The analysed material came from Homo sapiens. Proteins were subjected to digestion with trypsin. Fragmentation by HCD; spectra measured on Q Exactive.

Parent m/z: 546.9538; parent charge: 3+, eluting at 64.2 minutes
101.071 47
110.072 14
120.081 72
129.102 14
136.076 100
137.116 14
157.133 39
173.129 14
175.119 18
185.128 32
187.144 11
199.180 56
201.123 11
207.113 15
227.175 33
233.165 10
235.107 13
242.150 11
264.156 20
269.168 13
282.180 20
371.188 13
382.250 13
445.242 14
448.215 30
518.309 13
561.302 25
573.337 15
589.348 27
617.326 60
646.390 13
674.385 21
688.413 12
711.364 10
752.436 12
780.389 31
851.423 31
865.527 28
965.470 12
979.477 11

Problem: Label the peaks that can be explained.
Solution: y2 (282.180) | y3 (445.242) | y5 (617.326) | y6 (780.389) | y7 (851.423) | y8 (979.477) | b2 (185.128) | a2 (157.133) | internal-SF-28 (207.113) | internal-SF (235.107) | internal-LQ (242.150) | imm(Q) (101.071) | imm(F) (120.081) | imm(Y) (136.076)

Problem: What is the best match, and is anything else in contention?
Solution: ALQSFIQAYATYPR[+10.0083] [confident, 99%]

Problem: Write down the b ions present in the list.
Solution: b2.

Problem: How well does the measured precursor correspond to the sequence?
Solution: The computed m/z is 546.9553; the error is therefore -2.8 ppm.